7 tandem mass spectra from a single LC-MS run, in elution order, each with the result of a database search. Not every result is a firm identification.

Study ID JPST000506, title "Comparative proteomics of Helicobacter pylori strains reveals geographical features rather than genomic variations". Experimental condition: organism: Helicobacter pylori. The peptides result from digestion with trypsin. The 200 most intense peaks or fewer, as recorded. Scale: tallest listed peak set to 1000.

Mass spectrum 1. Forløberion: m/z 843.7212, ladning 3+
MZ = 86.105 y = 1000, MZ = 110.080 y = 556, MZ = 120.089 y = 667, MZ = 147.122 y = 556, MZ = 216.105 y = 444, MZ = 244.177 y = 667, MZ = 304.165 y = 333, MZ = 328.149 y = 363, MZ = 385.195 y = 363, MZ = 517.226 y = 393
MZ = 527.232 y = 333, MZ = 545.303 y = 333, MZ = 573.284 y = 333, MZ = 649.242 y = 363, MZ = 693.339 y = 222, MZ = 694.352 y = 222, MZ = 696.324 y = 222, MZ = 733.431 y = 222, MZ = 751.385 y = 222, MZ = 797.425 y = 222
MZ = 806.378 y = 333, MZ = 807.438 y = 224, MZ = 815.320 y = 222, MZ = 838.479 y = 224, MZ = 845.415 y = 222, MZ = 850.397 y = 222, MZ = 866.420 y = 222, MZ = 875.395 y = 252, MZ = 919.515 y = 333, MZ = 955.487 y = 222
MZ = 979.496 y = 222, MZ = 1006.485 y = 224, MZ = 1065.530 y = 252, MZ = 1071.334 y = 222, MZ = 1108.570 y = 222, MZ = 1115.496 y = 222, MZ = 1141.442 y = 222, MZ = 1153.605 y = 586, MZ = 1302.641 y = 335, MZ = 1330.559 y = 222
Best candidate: not identified

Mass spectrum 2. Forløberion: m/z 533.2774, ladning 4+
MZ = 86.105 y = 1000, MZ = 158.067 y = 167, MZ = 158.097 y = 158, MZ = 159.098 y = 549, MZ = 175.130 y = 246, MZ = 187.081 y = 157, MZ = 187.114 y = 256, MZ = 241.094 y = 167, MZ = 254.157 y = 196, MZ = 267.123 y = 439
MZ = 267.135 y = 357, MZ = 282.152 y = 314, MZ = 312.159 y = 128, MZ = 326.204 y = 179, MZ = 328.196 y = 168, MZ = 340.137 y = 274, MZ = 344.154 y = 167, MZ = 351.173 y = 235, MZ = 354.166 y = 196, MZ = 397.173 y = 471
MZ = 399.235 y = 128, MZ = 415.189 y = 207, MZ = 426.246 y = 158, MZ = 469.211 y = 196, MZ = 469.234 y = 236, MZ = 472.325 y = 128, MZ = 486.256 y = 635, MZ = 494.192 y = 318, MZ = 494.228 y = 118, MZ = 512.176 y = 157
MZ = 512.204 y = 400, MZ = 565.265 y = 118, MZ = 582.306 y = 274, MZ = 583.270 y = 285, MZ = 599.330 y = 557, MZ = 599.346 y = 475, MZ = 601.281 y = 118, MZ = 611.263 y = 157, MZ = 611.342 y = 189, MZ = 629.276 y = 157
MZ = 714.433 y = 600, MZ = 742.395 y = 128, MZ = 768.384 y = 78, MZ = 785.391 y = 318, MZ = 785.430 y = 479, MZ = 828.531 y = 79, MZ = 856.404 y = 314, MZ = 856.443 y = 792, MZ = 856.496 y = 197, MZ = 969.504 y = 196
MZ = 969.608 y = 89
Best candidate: unknown

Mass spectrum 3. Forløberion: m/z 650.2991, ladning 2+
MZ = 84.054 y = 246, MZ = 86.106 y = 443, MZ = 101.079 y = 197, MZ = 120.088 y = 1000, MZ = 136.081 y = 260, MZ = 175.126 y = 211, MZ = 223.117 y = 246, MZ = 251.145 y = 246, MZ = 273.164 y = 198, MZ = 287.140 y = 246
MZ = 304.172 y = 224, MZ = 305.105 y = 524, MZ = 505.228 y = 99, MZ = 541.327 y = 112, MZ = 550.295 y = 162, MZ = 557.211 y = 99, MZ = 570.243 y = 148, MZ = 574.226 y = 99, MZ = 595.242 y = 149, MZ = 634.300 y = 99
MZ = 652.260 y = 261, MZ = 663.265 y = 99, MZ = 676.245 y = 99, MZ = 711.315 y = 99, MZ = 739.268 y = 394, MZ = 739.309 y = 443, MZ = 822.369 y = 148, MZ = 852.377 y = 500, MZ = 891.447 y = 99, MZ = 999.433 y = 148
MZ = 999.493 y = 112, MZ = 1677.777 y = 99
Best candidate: none found

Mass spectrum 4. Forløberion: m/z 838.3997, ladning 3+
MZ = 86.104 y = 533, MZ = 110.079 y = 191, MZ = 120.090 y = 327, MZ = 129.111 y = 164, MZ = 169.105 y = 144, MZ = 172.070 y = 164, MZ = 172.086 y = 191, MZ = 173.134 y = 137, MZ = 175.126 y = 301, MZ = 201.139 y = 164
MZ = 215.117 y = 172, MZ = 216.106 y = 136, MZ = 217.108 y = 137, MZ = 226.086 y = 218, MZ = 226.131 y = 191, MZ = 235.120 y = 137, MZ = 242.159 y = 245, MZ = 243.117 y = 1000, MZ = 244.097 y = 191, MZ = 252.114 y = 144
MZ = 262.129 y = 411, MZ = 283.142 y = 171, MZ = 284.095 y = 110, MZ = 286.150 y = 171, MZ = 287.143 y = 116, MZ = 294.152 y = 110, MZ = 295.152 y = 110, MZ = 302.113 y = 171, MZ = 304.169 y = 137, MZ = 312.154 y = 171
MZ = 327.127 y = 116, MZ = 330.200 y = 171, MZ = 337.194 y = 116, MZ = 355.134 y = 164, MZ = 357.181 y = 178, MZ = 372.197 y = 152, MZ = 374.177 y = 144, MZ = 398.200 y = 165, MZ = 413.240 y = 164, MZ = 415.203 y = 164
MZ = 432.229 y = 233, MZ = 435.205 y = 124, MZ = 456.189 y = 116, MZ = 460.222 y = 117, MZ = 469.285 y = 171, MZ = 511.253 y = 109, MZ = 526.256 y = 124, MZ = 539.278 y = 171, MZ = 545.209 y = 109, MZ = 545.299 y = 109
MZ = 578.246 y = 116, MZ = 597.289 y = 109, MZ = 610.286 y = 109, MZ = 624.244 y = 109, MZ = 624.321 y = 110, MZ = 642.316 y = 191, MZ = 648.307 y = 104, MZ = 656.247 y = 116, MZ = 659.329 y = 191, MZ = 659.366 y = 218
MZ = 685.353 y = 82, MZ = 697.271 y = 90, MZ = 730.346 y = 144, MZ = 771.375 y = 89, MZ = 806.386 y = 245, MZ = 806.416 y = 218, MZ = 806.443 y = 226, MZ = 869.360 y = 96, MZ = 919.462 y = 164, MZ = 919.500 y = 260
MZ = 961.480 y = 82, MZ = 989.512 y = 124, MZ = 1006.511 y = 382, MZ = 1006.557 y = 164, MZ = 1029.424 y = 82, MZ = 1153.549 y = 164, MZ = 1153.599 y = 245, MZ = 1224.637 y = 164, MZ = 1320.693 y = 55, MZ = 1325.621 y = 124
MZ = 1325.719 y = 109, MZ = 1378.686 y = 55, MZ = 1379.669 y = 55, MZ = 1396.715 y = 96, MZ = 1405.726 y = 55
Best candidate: TNAYKNGGLFQVPFGDVSANDNGK (prob. 60%)
Identified fragments:
- b2, 216.106
- y4^2, 217.108
- b3, 287.143
- y4-H2O, 415.203
- b9^2, 460.222
- b8, 806.386
- b9, 919.462

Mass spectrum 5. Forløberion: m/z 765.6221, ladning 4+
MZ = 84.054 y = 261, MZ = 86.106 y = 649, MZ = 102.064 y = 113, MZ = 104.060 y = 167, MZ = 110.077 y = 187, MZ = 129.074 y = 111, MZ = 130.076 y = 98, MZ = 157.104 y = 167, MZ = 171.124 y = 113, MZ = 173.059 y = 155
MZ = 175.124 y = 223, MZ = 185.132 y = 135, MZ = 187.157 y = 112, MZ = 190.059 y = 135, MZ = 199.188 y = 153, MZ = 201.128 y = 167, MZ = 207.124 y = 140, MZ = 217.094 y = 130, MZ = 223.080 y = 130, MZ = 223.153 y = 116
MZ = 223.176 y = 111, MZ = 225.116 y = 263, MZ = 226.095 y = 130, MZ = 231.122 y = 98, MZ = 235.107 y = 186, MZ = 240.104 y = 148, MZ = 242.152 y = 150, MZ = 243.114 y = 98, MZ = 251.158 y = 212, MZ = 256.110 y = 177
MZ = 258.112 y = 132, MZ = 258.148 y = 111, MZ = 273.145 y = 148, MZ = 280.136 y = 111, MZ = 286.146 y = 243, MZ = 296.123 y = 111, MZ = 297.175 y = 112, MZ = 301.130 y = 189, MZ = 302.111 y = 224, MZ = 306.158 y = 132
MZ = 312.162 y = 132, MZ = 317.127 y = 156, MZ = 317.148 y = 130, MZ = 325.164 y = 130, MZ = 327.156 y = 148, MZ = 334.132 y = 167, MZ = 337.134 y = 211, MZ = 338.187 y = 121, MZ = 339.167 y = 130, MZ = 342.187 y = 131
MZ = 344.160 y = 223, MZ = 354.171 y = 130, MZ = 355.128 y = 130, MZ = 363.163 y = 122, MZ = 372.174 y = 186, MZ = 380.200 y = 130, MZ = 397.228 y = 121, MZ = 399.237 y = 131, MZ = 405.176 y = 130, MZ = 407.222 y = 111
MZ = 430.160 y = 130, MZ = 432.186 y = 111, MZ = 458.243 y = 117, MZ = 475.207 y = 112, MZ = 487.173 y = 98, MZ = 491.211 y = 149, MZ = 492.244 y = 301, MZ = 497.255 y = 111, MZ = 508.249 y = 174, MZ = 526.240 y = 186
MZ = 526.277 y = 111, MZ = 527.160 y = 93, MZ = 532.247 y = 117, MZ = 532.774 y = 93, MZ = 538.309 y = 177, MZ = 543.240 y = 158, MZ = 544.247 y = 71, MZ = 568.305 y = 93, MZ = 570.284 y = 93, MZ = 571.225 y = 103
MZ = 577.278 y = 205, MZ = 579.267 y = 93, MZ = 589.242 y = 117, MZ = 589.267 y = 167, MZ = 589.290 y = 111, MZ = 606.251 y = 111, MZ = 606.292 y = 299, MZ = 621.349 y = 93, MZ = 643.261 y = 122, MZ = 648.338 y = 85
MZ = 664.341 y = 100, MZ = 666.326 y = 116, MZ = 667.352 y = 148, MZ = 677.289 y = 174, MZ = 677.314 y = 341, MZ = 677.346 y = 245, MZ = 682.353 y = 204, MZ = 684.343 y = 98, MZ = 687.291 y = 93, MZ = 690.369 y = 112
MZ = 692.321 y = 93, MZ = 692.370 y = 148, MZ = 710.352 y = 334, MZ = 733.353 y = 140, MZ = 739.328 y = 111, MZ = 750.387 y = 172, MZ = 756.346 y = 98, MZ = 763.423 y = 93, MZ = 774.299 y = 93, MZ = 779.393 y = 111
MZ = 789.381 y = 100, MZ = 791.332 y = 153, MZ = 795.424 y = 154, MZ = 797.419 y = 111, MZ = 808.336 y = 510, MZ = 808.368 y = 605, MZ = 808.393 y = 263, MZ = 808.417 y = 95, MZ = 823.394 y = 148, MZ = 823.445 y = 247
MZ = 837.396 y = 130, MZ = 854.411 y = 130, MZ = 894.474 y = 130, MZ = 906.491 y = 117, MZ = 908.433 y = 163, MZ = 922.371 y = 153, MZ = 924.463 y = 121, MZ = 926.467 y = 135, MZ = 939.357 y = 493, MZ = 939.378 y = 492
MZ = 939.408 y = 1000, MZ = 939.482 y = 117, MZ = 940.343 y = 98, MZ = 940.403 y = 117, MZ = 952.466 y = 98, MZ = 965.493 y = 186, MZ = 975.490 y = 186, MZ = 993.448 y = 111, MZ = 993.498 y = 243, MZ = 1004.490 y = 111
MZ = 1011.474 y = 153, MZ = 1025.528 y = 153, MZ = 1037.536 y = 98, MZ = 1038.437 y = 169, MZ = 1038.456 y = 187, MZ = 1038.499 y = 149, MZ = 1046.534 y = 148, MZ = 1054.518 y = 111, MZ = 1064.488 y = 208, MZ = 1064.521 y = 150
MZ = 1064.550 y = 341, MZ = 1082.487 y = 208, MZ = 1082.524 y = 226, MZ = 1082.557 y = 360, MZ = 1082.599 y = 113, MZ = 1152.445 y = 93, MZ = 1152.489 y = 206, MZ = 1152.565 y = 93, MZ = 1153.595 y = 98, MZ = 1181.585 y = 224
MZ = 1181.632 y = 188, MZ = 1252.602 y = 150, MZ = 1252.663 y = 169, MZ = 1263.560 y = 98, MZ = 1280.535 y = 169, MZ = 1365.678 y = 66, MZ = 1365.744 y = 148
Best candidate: GVELSNHLTSAVALIGDEQNAMMANWMR picked at isotope +1 (prob. 90%)
Bond coverage: 14 of 27
Order not fixed by the main ion series: G1-V2, S5-T9, V12-E18, Q19-A21
Identified fragments:
- b2, 157.104
- y1, 175.124
- int. AVA, 242.152
- a3, 258.148
- b3, 286.146
- y2, 306.158
- int. NAM, 317.127
- int. AMM, 334.132
- y5^2, 339.167
- int. ANW, 372.174
- b4, 399.237
- int. GDEQ, 430.160
- y3-NH3, 475.207
- y3, 492.244
- y4-NH3, 589.267
- y4, 606.292
- y5, 677.314
- y6-NH3, 791.332
- y6, 808.368
- y7-NH3, 922.371
- y7, 939.408
- y7 M+1, 940.403
- y17^2, 975.490
- y8-NH3, 993.448
- b10, 1038.499
- y19^2, 1054.518
- y21-H2O^2, 1152.565
- y10, 1252.602

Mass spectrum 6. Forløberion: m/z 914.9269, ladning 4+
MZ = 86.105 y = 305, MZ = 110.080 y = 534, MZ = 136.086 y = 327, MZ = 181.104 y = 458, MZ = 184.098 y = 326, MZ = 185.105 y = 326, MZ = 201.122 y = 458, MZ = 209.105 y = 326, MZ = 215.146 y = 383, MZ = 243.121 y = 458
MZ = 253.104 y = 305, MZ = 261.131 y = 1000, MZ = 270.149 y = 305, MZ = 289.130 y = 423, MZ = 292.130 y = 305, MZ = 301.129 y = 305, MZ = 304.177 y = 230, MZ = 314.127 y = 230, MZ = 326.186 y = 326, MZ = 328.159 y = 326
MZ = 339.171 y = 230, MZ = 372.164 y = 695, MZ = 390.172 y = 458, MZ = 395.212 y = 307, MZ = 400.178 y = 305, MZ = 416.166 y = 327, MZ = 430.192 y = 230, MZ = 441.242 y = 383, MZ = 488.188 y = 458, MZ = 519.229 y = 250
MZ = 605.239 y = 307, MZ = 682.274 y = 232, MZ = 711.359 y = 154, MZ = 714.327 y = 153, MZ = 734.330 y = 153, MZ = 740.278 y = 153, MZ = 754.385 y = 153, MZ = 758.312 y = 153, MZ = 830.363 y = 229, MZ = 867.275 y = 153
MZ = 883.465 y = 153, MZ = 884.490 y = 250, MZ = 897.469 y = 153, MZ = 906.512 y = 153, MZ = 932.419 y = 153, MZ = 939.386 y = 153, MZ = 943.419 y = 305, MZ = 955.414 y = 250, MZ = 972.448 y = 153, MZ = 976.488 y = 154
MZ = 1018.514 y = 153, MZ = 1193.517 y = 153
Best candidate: no peptide assigned

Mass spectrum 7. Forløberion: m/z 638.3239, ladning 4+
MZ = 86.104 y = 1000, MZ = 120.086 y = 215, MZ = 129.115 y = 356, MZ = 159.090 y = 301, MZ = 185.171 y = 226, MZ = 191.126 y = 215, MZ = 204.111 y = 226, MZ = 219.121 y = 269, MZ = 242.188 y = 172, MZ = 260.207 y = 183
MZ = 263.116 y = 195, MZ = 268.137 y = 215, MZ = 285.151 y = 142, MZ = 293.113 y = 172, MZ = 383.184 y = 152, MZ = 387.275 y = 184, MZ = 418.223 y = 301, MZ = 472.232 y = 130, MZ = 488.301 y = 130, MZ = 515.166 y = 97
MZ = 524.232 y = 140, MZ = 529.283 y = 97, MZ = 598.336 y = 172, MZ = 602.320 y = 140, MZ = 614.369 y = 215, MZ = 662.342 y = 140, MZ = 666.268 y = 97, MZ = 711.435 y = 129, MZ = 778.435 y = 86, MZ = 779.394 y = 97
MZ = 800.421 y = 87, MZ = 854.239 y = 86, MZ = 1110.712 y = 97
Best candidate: KHVGIENYTLLDTAC(cam)GNKEFLK (prob. 60%)
Identified fragments:
- y2-H2O, 242.188
- y2, 260.207
- y7^2, 418.223
- b7, 778.435